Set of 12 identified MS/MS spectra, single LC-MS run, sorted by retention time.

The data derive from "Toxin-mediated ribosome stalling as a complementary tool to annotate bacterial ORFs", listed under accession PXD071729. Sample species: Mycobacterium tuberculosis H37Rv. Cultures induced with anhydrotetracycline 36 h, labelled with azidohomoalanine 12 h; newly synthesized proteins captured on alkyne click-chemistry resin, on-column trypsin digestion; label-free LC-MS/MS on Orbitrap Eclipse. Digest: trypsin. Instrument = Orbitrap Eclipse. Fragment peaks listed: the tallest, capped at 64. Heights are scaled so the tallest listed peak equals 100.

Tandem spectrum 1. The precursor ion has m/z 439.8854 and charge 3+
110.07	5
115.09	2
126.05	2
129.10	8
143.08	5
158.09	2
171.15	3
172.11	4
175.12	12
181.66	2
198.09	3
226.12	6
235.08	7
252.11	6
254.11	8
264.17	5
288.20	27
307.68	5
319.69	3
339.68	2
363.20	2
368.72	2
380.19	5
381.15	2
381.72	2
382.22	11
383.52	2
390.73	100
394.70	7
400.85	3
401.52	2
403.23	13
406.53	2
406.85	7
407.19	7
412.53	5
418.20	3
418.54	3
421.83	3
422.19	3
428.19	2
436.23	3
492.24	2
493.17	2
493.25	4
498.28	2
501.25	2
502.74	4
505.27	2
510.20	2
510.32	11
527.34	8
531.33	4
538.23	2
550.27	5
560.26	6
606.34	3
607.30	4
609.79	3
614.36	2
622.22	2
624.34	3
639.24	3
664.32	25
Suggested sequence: VVDTDGSEPSRR
Confidence: 90%
Peak assignments:
175.12 → y1
394.70 → y7++
502.74 → y9++
560.26 → y10++
609.79 → y11++
158.09 → y1-NH3
498.28 → y4-NH3
171.15 → a2
Further peaks fit a co-eluting peptide: NHEEEM(+15.99)KDLR (3+, m/z 439.54): b2 252.11, y2 288.20, b3 381.15, y3 403.23, b4 510.20, y4 531.33, b5 639.24

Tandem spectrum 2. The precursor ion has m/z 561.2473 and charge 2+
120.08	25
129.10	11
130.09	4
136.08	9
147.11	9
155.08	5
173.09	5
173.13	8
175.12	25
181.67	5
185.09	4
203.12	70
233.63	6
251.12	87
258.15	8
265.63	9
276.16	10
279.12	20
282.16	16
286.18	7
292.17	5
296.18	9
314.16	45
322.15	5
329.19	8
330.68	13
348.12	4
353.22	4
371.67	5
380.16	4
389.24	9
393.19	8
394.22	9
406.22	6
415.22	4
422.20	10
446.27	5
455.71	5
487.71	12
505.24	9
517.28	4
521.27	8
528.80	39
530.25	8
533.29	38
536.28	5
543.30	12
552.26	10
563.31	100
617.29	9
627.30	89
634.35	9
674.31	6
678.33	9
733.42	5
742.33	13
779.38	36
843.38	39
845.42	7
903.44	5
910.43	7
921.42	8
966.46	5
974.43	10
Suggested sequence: FMTDPHAM(+15.99)R
Confidence: 99%
Peak assignments:
175.12 → y1
322.15 → y2
393.19 → y3
530.25 → y4
265.63 → y4++
627.30 → y5
314.16 → y5++
742.33 → y6
371.67 → y6++
843.38 → y7
422.20 → y7++
487.71 → y8++
279.12 → b2
380.16 → b3
329.19 → y3-CH4SO
233.63 → y4-CH4SO++
563.31 → y5-CH4SO
282.16 → y5-CH4SO++
678.33 → y6-CH4SO
779.38 → y7-CH4SO
910.43 → y8-CH4SO
455.71 → y8-CH4SO++
251.12 → a2
348.12 → internal-MTD
120.08 → Imm-F

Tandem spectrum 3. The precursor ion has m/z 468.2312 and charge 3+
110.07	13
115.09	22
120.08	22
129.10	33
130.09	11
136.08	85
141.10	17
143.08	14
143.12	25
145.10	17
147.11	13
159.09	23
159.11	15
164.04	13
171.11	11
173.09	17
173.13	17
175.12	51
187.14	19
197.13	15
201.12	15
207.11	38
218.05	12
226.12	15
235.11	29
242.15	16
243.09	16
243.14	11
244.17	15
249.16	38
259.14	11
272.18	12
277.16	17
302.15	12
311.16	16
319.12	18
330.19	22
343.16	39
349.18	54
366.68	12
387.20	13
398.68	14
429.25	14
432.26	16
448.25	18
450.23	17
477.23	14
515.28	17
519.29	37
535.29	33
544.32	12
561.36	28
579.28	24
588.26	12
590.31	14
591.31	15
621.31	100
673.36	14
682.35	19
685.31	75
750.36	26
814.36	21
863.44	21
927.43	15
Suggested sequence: AAVAYLEPHM(+15.99)ER
Confidence: 99%
Peak assignments:
175.12 → y1
588.26 → y4
685.31 → y5
343.16 → y5++
814.36 → y6
927.43 → y7
143.08 → b2
242.15 → b3
387.20 → y3-CH4SO
621.31 → y5-CH4SO
311.16 → y5-CH4SO++
750.36 → y6-CH4SO
398.68 → y6-H2O++
863.44 → y7-CH4SO
115.09 → a2
477.23 → internal-AYLE
110.07 → Imm-H
136.08 → Imm-Y

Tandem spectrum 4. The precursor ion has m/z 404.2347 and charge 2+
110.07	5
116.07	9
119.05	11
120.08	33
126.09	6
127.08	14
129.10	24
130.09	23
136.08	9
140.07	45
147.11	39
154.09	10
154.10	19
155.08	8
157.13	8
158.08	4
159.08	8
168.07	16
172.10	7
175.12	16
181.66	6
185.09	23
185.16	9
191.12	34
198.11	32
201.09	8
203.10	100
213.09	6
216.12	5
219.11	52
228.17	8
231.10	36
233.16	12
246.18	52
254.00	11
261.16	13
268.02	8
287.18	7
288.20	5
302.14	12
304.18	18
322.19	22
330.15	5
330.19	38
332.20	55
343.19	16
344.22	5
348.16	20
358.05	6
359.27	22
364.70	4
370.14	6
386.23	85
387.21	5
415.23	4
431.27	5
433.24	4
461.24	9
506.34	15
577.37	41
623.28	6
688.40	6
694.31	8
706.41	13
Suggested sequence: TEAFLVK
Confidence: 99%
Peak assignments:
147.11 → y1
246.18 → y2
359.27 → y3
506.34 → y4
577.37 → y5
706.41 → y6
231.10 → b2
302.14 → b3
129.10 → y1-H2O
130.09 → y1-NH3
228.17 → y2-H2O
688.40 → y6-H2O
213.09 → b2-H2O
203.10 → a2
330.15 → internal-EAF-H2O
332.20 → internal-AFL
348.16 → internal-EAF
431.27 → internal-AFLV
461.24 → internal-EAFL
120.08 → Imm-F

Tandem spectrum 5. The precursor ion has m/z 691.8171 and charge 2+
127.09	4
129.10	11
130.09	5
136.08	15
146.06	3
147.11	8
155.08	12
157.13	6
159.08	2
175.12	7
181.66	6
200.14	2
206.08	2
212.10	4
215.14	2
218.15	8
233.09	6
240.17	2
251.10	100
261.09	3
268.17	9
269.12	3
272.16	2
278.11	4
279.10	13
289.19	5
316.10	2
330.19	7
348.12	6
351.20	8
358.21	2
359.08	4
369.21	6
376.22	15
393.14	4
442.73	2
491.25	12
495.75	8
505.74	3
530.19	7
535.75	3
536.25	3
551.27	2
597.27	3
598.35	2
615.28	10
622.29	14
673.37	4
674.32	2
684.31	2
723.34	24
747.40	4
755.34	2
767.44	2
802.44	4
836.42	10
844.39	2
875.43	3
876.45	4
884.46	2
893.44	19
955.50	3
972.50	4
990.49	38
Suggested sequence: DYNPGLTMDSAAK
Confidence: 99%
Peak assignments:
147.11 → y1
218.15 → y2
289.19 → y3
376.22 → y4
491.25 → y5
622.29 → y6
723.34 → y7
836.42 → y8
893.44 → y9
990.49 → y10
495.75 → y10++
279.10 → b2
393.14 → b3
129.10 → y1-H2O
130.09 → y1-NH3
200.14 → y2-H2O
272.16 → y3-NH3
358.21 → y4-H2O
875.43 → y9-H2O
261.09 → b2-H2O
530.19 → b5-NH3
251.10 → a2
127.09 → internal-PG-CO
155.08 → internal-PG
159.08 → internal-SA
212.10 → internal-NP
215.14 → internal-LT
268.17 → internal-PGL
269.12 → internal-NPG
278.11 → internal-YN
348.12 → internal-TMD
369.21 → internal-PGLT
615.28 → internal-PGLTMD
136.08 → Imm-Y

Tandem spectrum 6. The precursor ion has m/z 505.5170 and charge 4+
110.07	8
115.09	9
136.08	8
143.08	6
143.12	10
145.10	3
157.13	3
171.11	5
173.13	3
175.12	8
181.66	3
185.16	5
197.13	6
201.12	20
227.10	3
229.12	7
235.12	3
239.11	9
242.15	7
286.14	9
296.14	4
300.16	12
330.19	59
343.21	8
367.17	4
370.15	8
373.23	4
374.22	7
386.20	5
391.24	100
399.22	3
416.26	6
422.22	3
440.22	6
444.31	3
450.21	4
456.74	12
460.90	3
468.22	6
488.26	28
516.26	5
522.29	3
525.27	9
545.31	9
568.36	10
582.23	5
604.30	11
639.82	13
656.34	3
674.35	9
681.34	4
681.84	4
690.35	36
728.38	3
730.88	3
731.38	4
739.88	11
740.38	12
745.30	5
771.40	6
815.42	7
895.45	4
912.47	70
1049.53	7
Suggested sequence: AAVADLVTAGTHPSC(+57.02)PKPAR
Confidence: 99%
Peak assignments:
175.12 → y1
343.21 → y3
568.36 → y5
728.38 → y6
815.42 → y7
912.47 → y8
456.74 → y8++
1049.53 → y9
525.27 → y9++
604.30 → y11++
639.82 → y12++
690.35 → y13++
739.88 → y14++
143.08 → b2
242.15 → b3
895.45 → y8-NH3
516.26 → y9-H2O++
681.34 → y13-H2O++
730.88 → y14-H2O++
115.09 → a2
286.14 → internal-VAD
296.14 → internal-GTH
300.16 → internal-ADL
367.17 → internal-AGTH
399.22 → internal-VADL
110.07 → Imm-H
681.84 → y13-H2O++ M+1
731.38 → y14-H2O++ M+1
740.38 → y14++ M+1
Further peaks fit a co-eluting peptide: THMPDYPEEGALR (3+, m/z 505.90): b2 239.11, b3 370.15, y4 416.26, y5 545.31, b5 582.23, y6 674.35, b6 745.30, y7 771.40

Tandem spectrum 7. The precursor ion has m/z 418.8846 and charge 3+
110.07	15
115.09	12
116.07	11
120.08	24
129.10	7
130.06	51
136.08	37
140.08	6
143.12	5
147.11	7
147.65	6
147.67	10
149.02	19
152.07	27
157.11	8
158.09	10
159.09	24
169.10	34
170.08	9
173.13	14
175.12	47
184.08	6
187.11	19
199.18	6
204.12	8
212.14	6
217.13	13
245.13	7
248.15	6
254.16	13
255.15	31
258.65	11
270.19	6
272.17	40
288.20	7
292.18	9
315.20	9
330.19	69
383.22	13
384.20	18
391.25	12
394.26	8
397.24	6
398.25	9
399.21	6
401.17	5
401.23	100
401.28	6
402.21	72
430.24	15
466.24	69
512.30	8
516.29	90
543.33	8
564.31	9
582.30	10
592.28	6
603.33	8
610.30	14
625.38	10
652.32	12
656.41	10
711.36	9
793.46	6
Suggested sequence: RPPDWSPFPR
Confidence: 99%
Peak assignments:
175.12 → y1
272.17 → y2
516.29 → y4
258.65 → y4++
603.33 → y5
254.16 → b2
466.24 → b4
652.32 → b5
157.11 → y1-H2O
158.09 → y1-NH3
255.15 → y2-NH3
401.23 → y3-H2O
402.21 → y3-NH3
120.08 → Imm-F
159.09 → Imm-W

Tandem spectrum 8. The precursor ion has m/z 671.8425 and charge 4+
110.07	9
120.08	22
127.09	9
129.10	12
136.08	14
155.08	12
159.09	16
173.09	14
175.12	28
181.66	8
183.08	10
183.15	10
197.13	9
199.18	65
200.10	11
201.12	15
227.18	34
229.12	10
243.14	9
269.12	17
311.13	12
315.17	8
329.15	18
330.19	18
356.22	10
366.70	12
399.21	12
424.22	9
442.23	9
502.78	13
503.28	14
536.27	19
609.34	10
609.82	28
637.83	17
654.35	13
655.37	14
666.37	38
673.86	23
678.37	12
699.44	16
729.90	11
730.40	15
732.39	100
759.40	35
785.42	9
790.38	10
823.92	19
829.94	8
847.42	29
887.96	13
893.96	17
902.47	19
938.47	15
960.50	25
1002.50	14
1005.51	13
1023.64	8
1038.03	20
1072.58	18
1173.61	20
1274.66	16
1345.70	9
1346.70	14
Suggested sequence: VEPGNLAGATGAEWIGRPPHEELQR
Confidence: 90%
Peak assignments:
175.12 → y1
1005.51 → y8
609.82 → y10++
666.37 → y11++
759.40 → y12++
823.92 → y13++
887.96 → y15++
938.47 → y16++
1002.50 → y18++
1038.03 → y19++
229.12 → b2
201.12 → a2
200.10 → internal-AGA
269.12 → internal-PGN
110.07 → Imm-H
159.09 → Imm-W

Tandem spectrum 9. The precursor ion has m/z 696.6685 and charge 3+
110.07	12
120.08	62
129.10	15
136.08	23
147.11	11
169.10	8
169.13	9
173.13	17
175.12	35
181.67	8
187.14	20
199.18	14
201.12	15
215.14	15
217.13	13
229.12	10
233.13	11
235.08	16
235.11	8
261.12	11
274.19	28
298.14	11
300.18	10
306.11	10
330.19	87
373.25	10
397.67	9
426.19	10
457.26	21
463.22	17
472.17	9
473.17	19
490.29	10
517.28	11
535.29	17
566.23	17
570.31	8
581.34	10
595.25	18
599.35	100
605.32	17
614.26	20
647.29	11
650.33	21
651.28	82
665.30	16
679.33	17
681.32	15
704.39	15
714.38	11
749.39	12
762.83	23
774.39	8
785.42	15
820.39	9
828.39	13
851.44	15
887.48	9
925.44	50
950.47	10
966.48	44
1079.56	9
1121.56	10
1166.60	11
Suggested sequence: M(+15.99)SAPYVEGASIDFVDTIEK
Confidence: 99%
Peak assignments:
147.11 → y1
490.29 → y4
605.32 → y5
704.39 → y6
966.48 → y8
1079.56 → y9
1166.60 → y10
235.08 → b2
306.11 → b3
566.23 → b5
665.30 → b6
129.10 → y1-H2O
647.29 → b6-H2O
120.08 → Imm-F
136.08 → Imm-Y

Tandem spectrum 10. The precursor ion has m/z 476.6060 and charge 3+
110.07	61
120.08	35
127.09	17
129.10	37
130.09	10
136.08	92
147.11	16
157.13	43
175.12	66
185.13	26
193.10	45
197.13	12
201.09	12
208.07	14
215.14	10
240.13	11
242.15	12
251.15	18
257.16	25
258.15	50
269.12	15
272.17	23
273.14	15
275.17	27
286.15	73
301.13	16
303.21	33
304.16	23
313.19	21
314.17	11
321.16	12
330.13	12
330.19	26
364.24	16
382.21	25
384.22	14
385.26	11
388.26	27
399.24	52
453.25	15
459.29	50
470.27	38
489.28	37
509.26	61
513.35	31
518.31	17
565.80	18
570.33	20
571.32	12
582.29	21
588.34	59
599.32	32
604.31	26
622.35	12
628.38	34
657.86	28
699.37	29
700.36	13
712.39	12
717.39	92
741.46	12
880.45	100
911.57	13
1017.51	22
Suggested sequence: IALLHYLDGEKR
Confidence: 99%
Peak assignments:
175.12 → y1
303.21 → y2
489.28 → y4
604.31 → y5
717.39 → y6
880.45 → y7
1017.51 → y8
509.26 → y8++
565.80 → y9++
622.35 → y10++
657.86 → y11++
185.13 → b2
470.27 → b8++
700.36 → y6-NH3
157.13 → a2
240.13 → internal-EK-H2O
251.15 → internal-LH
258.15 → internal-EK
273.14 → internal-HY-CO
301.13 → internal-HY
364.24 → internal-LLH
110.07 → Imm-H
136.08 → Imm-Y

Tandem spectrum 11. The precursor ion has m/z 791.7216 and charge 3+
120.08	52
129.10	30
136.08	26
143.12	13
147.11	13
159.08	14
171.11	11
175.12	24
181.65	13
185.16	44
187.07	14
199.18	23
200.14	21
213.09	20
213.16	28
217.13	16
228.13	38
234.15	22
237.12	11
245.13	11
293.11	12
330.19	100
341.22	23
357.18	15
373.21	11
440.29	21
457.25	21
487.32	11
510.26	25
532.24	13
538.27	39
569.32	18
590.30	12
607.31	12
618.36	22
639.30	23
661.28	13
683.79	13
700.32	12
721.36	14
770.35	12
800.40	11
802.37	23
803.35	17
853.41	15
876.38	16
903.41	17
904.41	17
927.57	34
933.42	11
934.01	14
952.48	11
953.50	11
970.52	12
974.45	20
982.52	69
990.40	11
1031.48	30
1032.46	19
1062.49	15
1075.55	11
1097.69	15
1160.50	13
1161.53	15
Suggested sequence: VIINLEPFTGEEGATYEFESK
Confidence: 99%
Peak assignments:
147.11 → y1
234.15 → y2
510.26 → y4
639.30 → y5
802.37 → y6
903.41 → y7
974.45 → y8
1031.48 → y9
213.16 → b2
440.29 → b4
129.10 → y1-H2O
185.16 → a2
341.22 → internal-IIN
357.18 → internal-NLE
532.24 → internal-PFTGE
661.28 → internal-PFTGEE
120.08 → Imm-F
136.08 → Imm-Y
904.41 → y7 M+1

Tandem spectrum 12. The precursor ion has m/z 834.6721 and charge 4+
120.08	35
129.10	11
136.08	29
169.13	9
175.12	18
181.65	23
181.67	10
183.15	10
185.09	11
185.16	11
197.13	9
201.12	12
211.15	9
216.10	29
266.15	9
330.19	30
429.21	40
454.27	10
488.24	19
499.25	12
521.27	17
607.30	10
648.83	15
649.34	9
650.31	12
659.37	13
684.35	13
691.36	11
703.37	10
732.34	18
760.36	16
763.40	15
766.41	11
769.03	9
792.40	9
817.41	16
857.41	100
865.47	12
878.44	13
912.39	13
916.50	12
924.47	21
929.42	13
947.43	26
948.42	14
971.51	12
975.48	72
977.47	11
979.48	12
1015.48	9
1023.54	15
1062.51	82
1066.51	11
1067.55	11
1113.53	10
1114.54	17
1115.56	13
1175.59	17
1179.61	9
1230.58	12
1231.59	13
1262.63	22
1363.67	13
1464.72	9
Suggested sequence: SQPSTANGGFPSVVVTAVTATTSISPDIESTWK
Confidence: 90%
Peak assignments:
521.27 → y4
650.31 → y5
763.40 → y6
975.48 → y8
488.24 → y8++
1062.51 → y9
1175.59 → y10
1262.63 → y11
1363.67 → y12
1464.72 → y13
216.10 → b2
947.43 → b10
1230.58 → b13
129.10 → y1-H2O
929.42 → b10-H2O
120.08 → Imm-F
1231.59 → b13 M+1